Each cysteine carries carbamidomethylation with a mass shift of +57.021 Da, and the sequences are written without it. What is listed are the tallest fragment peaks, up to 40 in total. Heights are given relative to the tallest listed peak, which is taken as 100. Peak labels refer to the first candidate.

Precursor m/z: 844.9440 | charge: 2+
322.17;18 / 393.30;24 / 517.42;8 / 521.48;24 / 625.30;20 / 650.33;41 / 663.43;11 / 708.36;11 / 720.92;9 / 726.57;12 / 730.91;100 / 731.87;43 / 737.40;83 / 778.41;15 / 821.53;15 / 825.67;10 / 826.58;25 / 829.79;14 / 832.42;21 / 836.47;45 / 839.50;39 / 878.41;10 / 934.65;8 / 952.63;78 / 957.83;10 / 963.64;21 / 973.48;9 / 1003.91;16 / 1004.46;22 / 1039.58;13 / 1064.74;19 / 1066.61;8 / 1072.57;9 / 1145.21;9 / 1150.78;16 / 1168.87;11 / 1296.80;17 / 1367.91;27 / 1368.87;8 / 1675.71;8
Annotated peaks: y2 +FR 322.17, y3 +A 393.30, y4 +Q 521.48, y5 +E 650.33, y6 +S 737.40, y8 +LL 963.64, y9 +T 1064.74, y13++ 730.91, b6 625.30, b7 +T 726.57, b8 +L 839.50, b9 +L 952.63, b10 +S 1039.58, b11 +E 1168.87, b12 +Q 1296.80, b13 +A 1367.91, y7-H2O 832.42, b7-H2O 708.36, b8-H2O 821.53, b9-H2O 934.65, b11-H2O 1150.78, b13 iso1 1368.87
Putative peptide: IDPEGLTLLSEQAFR (prob. 0.99)
Formula: C75H121N19O25
Monoisotopic mass: 1687.8781 Da
Backbone bonds with an ion: 9 of 14
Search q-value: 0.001
Protein match: Fumarate hydratase class I (fumA, A0A975BU05)
Position in protein: 40-54
Order not fixed by the main ion series: I1-D2, P3-L6, F14-R15

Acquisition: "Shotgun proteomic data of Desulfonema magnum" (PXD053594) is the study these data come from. The analysed material came from Desulfonema magnum str. Montpellier. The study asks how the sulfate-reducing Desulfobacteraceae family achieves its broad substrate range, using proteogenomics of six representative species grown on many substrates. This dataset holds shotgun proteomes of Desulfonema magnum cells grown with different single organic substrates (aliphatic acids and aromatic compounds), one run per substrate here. The sample: material: cells; medium: succinate; extract: whole-cell lysate, in-solution tryptic digest (shotgun). The digesting enzyme was trypsin. Run on Bruker Daltonics amaZon series. Low-resolution MS/MS; allow 0.5 m/z on fragment masses.